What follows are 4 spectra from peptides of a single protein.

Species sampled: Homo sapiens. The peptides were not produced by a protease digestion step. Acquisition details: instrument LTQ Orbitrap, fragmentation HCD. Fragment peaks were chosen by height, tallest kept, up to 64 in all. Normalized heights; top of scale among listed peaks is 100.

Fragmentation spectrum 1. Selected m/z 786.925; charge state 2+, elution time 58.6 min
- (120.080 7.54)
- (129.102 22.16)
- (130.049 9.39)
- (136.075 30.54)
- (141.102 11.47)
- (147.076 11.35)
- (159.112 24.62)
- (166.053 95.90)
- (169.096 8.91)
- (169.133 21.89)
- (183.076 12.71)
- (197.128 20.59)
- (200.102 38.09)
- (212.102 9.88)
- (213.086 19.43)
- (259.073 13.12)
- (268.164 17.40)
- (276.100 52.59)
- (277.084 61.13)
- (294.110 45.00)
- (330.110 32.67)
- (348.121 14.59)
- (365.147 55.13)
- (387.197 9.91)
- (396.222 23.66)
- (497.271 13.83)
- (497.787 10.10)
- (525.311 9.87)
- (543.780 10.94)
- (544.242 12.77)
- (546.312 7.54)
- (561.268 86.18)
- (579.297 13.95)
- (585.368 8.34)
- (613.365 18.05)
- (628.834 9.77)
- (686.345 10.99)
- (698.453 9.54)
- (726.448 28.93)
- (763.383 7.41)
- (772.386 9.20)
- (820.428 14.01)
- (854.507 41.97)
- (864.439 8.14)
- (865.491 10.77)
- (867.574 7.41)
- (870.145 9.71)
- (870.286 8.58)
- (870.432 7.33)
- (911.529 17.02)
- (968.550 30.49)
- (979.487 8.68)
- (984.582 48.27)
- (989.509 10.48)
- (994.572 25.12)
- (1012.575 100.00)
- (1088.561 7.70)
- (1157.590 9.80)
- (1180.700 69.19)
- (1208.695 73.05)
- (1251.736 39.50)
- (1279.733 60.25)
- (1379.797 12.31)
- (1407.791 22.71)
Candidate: ETRILLQGTPVAQM(ox)
ID confidence: 99%
Peak assignments: 166.053: y(1) | 169.133: int. PV-CO | 197.128: int. PV | 200.102: int. AQ | 213.086: b(2)-H2O | 268.164: int. PVA | 276.100: y(2)-H2O | 277.084: y(2)-NH3 | 294.110: y(2) | 348.121: y(3)-NH3 | 365.147: y(3) | 387.197: b(3) | 396.222: int. PVAQ | 497.271: y(5)-CH4SO | 497.787: b(9)-H2O^2 | 544.242: y(5)-NH3 | 546.312: b(10)-H2O^2 | 561.268: y(5) | 585.368: a(5) | 613.365: b(5) | 698.453: a(6) | 726.448: b(6) | 854.507: b(7) | 911.529: b(8) | 984.582: a(9) | 994.572: b(9)-H2O | 1012.575: b(9) | 1180.700: a(11) | 1208.695: b(11) | 1251.736: a(12) | 1279.733: b(12) | 1379.797: a(13) | 1407.791: b(13)

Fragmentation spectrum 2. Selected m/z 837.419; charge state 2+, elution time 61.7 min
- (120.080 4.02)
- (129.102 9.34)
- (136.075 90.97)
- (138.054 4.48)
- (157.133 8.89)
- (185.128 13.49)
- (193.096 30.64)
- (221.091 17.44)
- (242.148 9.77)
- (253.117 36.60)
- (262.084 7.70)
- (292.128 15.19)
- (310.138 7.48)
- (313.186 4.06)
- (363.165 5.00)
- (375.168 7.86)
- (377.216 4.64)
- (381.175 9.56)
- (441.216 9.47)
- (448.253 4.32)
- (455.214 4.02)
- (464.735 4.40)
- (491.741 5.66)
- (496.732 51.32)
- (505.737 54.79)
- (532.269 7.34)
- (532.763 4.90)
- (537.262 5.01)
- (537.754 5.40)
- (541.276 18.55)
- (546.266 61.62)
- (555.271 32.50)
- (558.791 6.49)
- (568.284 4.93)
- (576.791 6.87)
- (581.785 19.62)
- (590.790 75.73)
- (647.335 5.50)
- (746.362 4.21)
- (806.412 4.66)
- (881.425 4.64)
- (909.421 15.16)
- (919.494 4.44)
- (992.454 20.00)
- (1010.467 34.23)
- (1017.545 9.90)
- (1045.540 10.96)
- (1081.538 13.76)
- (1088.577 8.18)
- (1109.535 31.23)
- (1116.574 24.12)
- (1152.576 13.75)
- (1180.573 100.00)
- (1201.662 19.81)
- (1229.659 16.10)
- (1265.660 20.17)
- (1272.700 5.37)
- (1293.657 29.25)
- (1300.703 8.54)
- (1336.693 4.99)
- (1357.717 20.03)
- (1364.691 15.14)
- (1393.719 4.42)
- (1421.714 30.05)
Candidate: M(ox)NLQRSYTVAIAGYA
ID confidence: 99%
Peak assignments: 136.075: imm(Y) | 157.133: int. AI-CO | 185.128: int. AI | 193.096: int. GY-CO | 221.091: int. GY | 242.148: int. LQ | 253.117: y(2) | 262.084: b(2) | 292.128: y(3)-H2O | 310.138: y(3) | 313.186: int. AIAG | 363.165: y(4)-H2O | 375.168: b(3) | 381.175: y(4) | 455.214: b(7)^2 | 496.732: b(8)-H2O^2 | 505.737: b(8)^2 | 546.266: b(9)-H2O^2 | 555.271: b(9)^2 | 581.785: b(10)-H2O^2 | 590.790: b(10)^2 | 647.335: b(11)^2 | 746.362: b(6) | 881.425: a(7) | 909.421: b(7) | 992.454: b(8)-H2O | 1010.467: b(8) | 1045.540: b(9)-CH4SO | 1081.538: a(9) | 1109.535: b(9) | 1116.574: b(10)-CH4SO | 1152.576: a(10) | 1180.573: b(10) | 1229.659: b(11)-CH4SO | 1265.660: a(11) | 1293.657: b(11) | 1300.703: b(12)-CH4SO | 1336.693: a(12) | 1357.717: b(13)-CH4SO | 1364.691: b(12) | 1393.719: a(13) | 1421.714: b(13)

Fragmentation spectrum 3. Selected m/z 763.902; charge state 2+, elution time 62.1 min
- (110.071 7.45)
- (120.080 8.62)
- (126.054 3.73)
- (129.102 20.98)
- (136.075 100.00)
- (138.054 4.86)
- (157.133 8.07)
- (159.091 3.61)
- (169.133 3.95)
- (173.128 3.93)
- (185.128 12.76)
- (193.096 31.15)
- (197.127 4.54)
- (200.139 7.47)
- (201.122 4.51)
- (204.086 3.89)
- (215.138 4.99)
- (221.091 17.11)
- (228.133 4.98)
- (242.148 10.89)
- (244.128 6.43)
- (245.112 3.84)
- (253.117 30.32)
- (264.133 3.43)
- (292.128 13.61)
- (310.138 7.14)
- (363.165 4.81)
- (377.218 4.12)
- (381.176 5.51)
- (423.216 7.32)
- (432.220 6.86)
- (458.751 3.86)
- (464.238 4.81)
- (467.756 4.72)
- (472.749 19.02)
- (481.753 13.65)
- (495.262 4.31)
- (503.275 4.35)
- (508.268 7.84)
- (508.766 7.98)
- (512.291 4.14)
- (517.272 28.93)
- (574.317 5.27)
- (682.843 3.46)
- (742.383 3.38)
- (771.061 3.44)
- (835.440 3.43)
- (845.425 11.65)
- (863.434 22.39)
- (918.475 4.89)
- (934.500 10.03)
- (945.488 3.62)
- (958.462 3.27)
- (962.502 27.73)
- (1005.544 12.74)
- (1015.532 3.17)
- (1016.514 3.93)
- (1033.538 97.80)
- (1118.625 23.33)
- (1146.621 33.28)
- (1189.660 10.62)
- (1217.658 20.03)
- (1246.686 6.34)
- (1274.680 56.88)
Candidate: NLQRSYTVAIAGYA
ID confidence: 99%
Peak assignments: 136.075: imm(Y) | 157.133: int. AI-CO | 173.128: int. TV-CO | 185.128: int. AI | 193.096: int. GY-CO | 200.139: a(2) | 201.122: int. TV | 221.091: int. GY | 228.133: b(2) | 242.148: int. LQ | 253.117: y(2) | 292.128: y(3)-H2O | 310.138: y(3) | 363.165: y(4)-H2O | 381.176: y(4) | 423.216: b(7)-H2O^2 | 432.220: b(7)^2 | 472.749: b(8)-H2O^2 | 481.753: b(8)^2 | 495.262: b(4)-NH3 | 508.268: b(9)-H2O^2 | 508.766: b(9)-H2O^2 isotope | 512.291: b(4) | 517.272: b(9)^2 | 835.440: a(7) | 845.425: b(7)-H2O | 863.434: b(7) | 934.500: a(8) | 962.502: b(8) | 1005.544: a(9) | 1015.532: b(9)-H2O | 1016.514: b(9)-NH3 | 1033.538: b(9) | 1118.625: a(10) | 1146.621: b(10) | 1189.660: a(11) | 1217.658: b(11) | 1246.686: a(12) | 1274.680: b(12)

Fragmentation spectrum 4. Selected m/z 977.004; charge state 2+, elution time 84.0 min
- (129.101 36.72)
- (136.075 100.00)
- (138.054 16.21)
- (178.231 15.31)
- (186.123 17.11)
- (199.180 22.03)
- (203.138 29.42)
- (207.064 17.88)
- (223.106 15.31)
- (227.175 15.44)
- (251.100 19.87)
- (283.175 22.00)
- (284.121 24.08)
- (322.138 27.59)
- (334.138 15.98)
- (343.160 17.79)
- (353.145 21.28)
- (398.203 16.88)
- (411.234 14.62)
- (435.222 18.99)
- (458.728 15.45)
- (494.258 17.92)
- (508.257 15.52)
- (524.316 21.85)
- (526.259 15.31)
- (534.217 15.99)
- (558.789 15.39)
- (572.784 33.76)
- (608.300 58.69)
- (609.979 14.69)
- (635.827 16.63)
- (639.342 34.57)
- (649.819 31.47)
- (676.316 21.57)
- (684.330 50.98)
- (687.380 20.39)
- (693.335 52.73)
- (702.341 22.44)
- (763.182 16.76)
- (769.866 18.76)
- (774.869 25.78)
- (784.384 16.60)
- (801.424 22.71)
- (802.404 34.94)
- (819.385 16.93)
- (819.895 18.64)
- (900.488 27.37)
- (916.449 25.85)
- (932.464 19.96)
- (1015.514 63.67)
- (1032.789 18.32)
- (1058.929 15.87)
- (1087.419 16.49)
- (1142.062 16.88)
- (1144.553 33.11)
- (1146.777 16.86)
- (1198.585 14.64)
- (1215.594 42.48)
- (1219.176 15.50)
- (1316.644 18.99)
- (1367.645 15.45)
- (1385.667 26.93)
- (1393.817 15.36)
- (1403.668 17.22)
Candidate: DPGKQLYNVEATSYALLA
ID confidence: 99%
Peak assignments: 136.075: imm(Y) | 186.123: int. GK | 199.180: int. LL-CO | 203.138: y(2) | 223.106: int. SY-CO | 227.175: int. LL | 251.100: int. SY | 283.175: int. PGK | 322.138: int. SYA | 343.160: int. NVE | 398.203: b(4) | 411.234: int. PGKQ | 435.222: int. SYAL | 508.257: b(9)^2 | 524.316: int. PGKQL | 526.259: b(5) | 572.784: b(10)^2 | 608.300: b(11)^2 | 639.342: b(6) | 649.819: b(12)-H2O^2 | 687.380: int. PGKQLY | 693.335: b(13)-H2O^2 | 702.341: b(13)^2 | 774.869: b(14)-H2O^2 | 784.384: b(7)-H2O | 802.404: b(7) | 819.385: b(15)^2 | 916.449: b(8) | 932.464: b(17)^2 | 1015.514: b(9) | 1144.553: b(10) | 1198.585: b(11)-NH3 | 1215.594: b(11) | 1316.644: b(12) | 1385.667: b(13)-H2O | 1403.668: b(13)

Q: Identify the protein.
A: Complement C3 (C3, P01024).